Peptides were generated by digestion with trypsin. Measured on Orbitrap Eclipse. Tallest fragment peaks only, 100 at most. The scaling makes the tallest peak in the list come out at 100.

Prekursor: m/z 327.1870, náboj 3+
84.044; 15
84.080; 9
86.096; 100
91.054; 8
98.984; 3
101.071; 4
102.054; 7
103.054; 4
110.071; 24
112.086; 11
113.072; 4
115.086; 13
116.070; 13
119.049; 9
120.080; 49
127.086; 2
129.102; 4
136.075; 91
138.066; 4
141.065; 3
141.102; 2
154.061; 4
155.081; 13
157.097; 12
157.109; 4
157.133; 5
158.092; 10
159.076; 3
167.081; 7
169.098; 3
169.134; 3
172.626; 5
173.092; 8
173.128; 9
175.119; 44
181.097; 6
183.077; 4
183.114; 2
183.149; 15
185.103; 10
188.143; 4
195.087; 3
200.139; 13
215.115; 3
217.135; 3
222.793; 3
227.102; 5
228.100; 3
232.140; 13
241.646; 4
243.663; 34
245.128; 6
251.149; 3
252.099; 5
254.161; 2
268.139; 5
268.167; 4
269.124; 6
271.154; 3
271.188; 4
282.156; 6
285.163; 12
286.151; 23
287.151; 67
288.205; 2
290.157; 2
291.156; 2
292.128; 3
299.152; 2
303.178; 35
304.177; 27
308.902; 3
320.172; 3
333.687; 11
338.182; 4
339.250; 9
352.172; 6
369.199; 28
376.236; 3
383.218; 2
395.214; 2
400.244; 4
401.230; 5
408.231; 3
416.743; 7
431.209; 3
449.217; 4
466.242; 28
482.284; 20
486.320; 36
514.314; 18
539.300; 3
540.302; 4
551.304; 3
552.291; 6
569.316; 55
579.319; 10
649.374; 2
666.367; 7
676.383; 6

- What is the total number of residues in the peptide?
  It contains 7 residues.

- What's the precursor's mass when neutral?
  978.539 Da, obtained as 3 × (m/z − 1.00728).

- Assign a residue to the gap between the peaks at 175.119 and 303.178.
  Taking the difference yields 128.059, in agreement with glutamine (Q), residue mass 128.059.

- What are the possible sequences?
  FRPLYQR (firm, 99%)

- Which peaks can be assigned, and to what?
  - imm. Q-NH3, 84.044
- imm. L/I, 86.096
- imm. Q, 101.071
- imm. R-NH3, 112.086
- imm. F, 120.080
- imm. Y, 136.075
- y1-H2O, 157.109
- y1-NH3, 158.092
- y1, 175.119
- RP internal, 254.161
- y2-NH3, 286.151
- b2-NH3, 287.151
- YQ internal, 292.128
- y2, 303.178
- b2, 304.177
- b3-H2O, 383.218
- b3, 401.230
- y6-NH3^2, 408.231
- y6^2, 416.743
- y3-NH3, 449.217
- y3, 466.242
- a4, 486.320
- b4, 514.314
- y5, 676.383
Further peaks fit a co-eluting peptide: EAIPSLHGR/3 at m/z 327.18, with y2 232.140, y3 369.199, y4 482.284, y5 569.316, y6 666.367